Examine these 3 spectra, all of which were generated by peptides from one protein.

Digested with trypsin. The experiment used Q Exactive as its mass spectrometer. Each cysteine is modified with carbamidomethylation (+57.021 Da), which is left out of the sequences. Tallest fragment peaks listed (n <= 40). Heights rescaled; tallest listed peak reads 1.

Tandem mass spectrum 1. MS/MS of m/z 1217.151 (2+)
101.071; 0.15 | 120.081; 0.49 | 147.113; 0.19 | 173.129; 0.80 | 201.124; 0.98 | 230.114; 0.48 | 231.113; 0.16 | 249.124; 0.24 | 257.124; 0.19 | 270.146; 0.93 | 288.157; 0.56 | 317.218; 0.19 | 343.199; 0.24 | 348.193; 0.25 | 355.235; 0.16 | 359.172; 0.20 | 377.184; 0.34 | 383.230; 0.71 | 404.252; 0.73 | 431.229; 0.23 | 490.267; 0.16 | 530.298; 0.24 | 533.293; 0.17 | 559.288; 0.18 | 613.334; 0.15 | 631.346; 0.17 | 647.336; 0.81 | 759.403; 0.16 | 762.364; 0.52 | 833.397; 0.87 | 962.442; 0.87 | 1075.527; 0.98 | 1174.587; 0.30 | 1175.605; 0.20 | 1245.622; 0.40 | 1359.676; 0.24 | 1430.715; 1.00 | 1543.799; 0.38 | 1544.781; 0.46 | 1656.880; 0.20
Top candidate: SISLFTQIIANAVIEADNESGLK (confidence 99%)
Annotated peaks: 101.071 -> imm Q; 120.081 -> imm F; 147.113 -> y1; 173.129 -> a2; 201.124 -> b2; 230.114 -> int(TQ); 231.113 -> int(FT-H2O); 249.124 -> int(FT); 257.124 -> int(ANA); 270.146 -> b3-H2O; 288.157 -> b3; 317.218 -> y3; 343.199 -> int(TQI); 348.193 -> int(SLF); 355.235 -> int(QII); 359.172 -> int(FTQ-H2O); 377.184 -> int(FTQ); 383.230 -> b4-H2O; 404.252 -> y4; 490.267 -> int(LFTQ); 530.298 -> b5-H2O; 533.293 -> y5; 631.346 -> b6-H2O; 647.336 -> y6; 759.403 -> b7-H2O; 762.364 -> y7; 833.397 -> y8; 962.442 -> y9; 1075.527 -> y10; 1174.587 -> y11; 1245.622 -> y12; 1359.676 -> y13; 1430.715 -> y14; 1543.799 -> y15; 1656.880 -> y16

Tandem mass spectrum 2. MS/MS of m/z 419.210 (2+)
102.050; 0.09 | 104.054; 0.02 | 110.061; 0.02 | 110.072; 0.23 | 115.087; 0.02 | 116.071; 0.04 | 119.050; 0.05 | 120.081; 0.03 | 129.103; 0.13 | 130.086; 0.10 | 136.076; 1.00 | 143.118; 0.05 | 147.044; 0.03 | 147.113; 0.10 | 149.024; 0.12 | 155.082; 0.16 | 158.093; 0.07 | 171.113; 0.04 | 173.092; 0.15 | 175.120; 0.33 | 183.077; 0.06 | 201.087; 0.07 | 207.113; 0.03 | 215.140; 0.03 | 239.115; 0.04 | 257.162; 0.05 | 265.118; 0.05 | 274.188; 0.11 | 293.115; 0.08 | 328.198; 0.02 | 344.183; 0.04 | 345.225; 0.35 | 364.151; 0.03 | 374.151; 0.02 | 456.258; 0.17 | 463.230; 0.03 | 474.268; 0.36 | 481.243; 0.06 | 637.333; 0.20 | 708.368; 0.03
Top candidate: EAYEAVR (confidence 99%)
Annotated peaks: 136.076 -> imm Y; 143.118 -> int(AV-CO); 158.093 -> y1-NH3; 171.113 -> int(AV); 173.092 -> a2; 175.120 -> y1; 183.077 -> b2-H2O; 201.087 -> b2; 257.162 -> y2-NH3; 265.118 -> int(YE-CO); 274.188 -> y2; 293.115 -> int(YE); 328.198 -> y3-NH3; 345.225 -> y3; 364.151 -> b3; 456.258 -> y4-H2O; 474.268 -> y4; 637.333 -> y5; 708.368 -> y6

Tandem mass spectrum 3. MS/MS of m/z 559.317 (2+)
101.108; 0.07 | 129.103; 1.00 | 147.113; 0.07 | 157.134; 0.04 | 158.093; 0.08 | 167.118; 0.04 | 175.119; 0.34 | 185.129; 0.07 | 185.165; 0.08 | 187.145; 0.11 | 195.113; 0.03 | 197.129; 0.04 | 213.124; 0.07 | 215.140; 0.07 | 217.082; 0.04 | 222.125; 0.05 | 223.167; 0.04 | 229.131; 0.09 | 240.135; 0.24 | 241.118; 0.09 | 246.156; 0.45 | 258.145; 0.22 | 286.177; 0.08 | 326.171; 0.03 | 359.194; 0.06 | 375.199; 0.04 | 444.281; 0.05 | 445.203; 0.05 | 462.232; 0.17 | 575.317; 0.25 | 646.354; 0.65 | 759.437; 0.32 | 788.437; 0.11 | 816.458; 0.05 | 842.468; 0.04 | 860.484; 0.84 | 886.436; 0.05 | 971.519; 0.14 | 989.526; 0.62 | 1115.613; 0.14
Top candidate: KETIAISEAR (confidence 99%)
Annotated peaks: 101.108 -> a1; 157.134 -> int(IA-CO); 158.093 -> y1-NH3; 175.119 -> y1; 185.129 -> int(IA); 187.145 -> int(TI-CO); 197.129 -> int(TI-H2O); 215.140 -> int(TI); 217.082 -> int(SE); 229.131 -> y2-NH3; 240.135 -> b2-H2O; 241.118 -> b2-NH3; 246.156 -> y2; 258.145 -> b2; 286.177 -> int(TIA); 359.194 -> b3; 375.199 -> y3; 445.203 -> y4-NH3; 462.232 -> y4; 575.317 -> y5; 646.354 -> y6; 759.437 -> y7; 842.468 -> y8-H2O; 860.484 -> y8; 971.519 -> y9-H2O; 989.526 -> y9

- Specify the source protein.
  Small ribosomal subunit protein uS2 (rpsB, A0AA87TEF1, Treponema medium).

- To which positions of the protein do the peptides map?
  EAYEAVR (52-58), KETIAISEAR (168-177), SISLFTQIIANAVIEADNESGLK (209-231).

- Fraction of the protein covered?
  Sequence coverage: 40/294 residues, 14%.